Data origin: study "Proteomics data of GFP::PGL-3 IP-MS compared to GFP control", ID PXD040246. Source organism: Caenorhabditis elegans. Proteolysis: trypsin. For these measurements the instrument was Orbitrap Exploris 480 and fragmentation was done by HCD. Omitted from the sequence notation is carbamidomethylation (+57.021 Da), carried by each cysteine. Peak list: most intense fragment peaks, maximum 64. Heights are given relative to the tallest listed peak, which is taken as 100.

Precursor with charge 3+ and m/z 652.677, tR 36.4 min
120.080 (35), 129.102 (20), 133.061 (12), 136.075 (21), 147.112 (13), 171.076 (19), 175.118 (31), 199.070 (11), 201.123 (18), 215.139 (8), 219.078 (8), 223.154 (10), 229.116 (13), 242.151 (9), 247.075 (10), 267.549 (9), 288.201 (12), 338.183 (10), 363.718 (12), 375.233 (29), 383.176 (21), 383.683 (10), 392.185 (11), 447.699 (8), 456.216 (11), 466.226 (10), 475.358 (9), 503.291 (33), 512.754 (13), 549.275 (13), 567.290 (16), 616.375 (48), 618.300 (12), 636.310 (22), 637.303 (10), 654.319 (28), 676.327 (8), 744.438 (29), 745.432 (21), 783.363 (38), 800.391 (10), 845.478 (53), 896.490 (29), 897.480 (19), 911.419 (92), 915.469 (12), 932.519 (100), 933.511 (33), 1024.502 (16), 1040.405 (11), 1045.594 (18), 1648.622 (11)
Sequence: HIQSTSEQLSTQLQSLR (99%)
Mods: none; Theoretical neutral mass: 1955.0072 Da; Cleavages seen: 12 of 16; Taxon: Caenorhabditis elegans; Neutral mass: 1955.009 Da; Residues the ladder does not order: H1-T5
Peak identities: 175.118 y1 +R; 288.201 y2 +L; 375.233 y3 +S; 503.291 y4 +Q; 616.375 y5 +L; 744.438 y6 +Q; 845.478 y7 +T; 932.519 y8 +S; 1045.594 y9 +L; 567.290 b5; 654.319 b6 +S; 783.363 b7 +E; 392.185 b7^2+; 911.419 b8 +Q; 456.216 b8^2+; 1024.502 b9 +L; 512.754 b9^2+; 363.718 y6-H2O^2+; 549.275 b5-H2O; 636.310 b6-H2O; 637.303 b6-NH3; 383.176 b7-H2O^2+; 447.699 b8-NH3^2+; 223.154 a2; 201.123 int LS; 242.151 int IQ